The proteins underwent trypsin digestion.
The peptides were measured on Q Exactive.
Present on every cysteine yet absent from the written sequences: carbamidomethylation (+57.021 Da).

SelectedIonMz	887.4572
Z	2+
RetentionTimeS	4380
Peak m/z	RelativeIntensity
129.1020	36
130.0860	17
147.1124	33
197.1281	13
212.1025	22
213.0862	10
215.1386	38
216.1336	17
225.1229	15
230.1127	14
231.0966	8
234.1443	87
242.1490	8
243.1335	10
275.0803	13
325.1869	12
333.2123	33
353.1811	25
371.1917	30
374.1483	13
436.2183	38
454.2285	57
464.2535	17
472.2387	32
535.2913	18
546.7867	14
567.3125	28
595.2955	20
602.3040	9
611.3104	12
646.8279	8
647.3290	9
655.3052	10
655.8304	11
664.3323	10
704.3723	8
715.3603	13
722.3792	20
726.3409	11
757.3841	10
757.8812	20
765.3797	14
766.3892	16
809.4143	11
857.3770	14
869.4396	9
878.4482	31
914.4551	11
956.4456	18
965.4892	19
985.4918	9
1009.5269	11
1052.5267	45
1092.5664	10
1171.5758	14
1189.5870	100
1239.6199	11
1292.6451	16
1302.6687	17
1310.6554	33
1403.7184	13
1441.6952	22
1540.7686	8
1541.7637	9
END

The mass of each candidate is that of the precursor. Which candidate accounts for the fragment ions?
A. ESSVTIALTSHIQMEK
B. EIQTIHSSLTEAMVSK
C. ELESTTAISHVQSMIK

Best fit: B

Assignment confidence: firm
Interpreted peaks: 129.1020: y1-H2O; 130.0860: y1-NH3; 147.1124: y1; 212.1025: int(QT-H2O); 213.0862: int(TE-H2O); 215.1386: a2; 216.1336: y2-H2O; 225.1229: b2-H2O; 230.1127: int(QT); 231.0966: int(TE); 234.1443: y2; 242.1490: int(IQ); 243.1335: b2; 333.2123: y3; 353.1811: b3-H2O; 371.1917: b3; 454.2285: b4-H2O; 464.2535: y4; 472.2387: b4; 535.2913: y5; 546.7867: b10-H2O++; 567.3125: b5-H2O; 595.2955: y11++; 611.3104: b11-H2O++; 646.8279: b12-H2O++; 647.3290: b12-H2O++ M+1; 655.8304: b12++; 664.3323: y6; 704.3723: b6-H2O; 722.3792: b6; 757.3841: y14-H2O++; 757.8812: y14-NH3++; 765.3797: y7; 766.3892: y14++; 809.4143: b7; 965.4892: y9; 1009.5269: b9; 1052.5267: y10; 1092.5664: b10-H2O; 1171.5758: y11-H2O; 1189.5870: y11; 1239.6199: b11; 1292.6451: b12-H2O; 1302.6687: y12; 1310.6554: b12; 1403.7184: y13; 1441.6952: b13; 1540.7686: b14; 1541.7637: b14 M+1